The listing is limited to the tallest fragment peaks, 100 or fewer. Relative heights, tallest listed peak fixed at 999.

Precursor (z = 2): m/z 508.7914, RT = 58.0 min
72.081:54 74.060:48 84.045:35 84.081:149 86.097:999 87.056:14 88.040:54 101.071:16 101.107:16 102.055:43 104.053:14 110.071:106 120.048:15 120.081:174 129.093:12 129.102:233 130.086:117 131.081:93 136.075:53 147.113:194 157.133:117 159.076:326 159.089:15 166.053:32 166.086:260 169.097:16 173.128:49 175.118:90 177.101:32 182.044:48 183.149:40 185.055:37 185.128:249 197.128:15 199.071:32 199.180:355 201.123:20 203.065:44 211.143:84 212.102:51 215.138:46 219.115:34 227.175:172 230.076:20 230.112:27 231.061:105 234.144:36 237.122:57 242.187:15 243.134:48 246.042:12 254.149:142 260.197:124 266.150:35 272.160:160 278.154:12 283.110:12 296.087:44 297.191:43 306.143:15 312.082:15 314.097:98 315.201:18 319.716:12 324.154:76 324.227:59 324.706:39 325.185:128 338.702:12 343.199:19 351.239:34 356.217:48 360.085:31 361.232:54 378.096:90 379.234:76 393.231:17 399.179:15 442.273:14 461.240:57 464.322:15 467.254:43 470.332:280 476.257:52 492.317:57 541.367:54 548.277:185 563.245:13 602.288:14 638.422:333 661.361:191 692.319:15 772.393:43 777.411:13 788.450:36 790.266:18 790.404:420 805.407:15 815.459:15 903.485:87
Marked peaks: y1 +R (175.118); y4 +SQA (461.240); y5 +S (548.277); y6 +L (661.361); y7 +E (790.404); y8 +L (903.485); b2 +IL (227.175); b3 +E (356.217); y7-H2O (772.393); a2 (199.180); immonium E-H2O (84.045); immonium L/I (86.097); immonium Q (101.071); immonium E (102.055)
First choice: ILELSSQAR (confidence 0.99)
Mods: none | Elemental formula: C43H77N13O15 | Calculated monoisotopic mass: 1015.5662 Da | Mass error: +2.0 ppm | Source protein: Alpha-catulin (Ctnnal1, O88327) | Protein positions: 345-353 | Taxon: Mus musculus | Observed mass: 1015.568 Da

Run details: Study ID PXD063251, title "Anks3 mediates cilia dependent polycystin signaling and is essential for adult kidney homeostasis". Taxon: Mus musculus. Sample details: strain: Pkd1 flox/flox; Pax8rtTA; TetOCre; material: primary kidney cell culture; extract: anti-Anks3 immunoprecipitate, 75 kDa gel band. The proteins underwent trypsin digestion. Measured on Q Exactive Plus.